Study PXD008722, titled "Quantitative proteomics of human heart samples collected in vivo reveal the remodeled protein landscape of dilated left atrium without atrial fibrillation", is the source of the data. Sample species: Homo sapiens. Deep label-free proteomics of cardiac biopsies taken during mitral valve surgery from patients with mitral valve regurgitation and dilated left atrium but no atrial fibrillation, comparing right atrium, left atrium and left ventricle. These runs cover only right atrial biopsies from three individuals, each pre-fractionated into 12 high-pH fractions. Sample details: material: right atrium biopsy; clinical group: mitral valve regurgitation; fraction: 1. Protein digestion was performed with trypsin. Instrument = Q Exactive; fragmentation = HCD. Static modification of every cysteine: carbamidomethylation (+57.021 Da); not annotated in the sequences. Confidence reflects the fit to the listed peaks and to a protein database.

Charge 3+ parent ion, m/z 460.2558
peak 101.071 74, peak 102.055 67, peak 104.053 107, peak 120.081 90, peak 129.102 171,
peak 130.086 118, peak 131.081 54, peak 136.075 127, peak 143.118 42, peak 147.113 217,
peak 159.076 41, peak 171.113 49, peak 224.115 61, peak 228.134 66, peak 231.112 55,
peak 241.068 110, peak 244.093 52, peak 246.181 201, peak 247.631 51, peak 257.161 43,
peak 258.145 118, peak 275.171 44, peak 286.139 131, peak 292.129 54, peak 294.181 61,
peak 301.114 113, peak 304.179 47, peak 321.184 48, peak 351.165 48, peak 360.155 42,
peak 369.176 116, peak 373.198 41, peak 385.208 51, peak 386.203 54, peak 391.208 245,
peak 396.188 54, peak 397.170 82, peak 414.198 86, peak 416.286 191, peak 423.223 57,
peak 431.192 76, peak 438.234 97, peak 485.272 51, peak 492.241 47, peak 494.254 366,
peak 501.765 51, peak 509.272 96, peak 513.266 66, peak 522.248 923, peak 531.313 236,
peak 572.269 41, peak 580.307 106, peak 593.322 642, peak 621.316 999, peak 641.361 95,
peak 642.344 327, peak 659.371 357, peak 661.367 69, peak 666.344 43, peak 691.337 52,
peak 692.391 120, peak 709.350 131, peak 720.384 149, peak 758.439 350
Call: RFSMVVQDGIVK, 99%
Modifications: none
Molecular formula: C61H103N17O17S
Calculated monoisotopic mass: 1377.7439 Da
Precursor error: +1.2 ppm
Bonds covered: 9 of 11
Taxon: Homo sapiens
Observed mass: 1377.746 Da
Peak assignments: y1 +K 147.113; y2 +V 246.181; y4 +GI 416.286; y5 +D 531.313; y6 +Q 659.371; y7 +V 758.439; b2 +RF 304.179; b3 +S 391.208; b4 +M 522.248; b5 +V 621.316; b6 +V 720.384; y1-H2O 129.102; y1-NH3 130.086; y6-H2O 641.361; y6-NH3 642.344; y6-H2O(2+) 321.184; b3-H2O 373.198; a4 494.254; a5 593.322; a6 692.391; int(GI-CO) 143.118; int(GI) 171.113; int(VQ) 228.134; int(QD) 244.093; int(DGI) 286.139; int(QDG) 301.114; int(DGIV) 385.208; int(QDGI) 414.198; immonium Q 101.071; immonium M 104.053; immonium F 120.081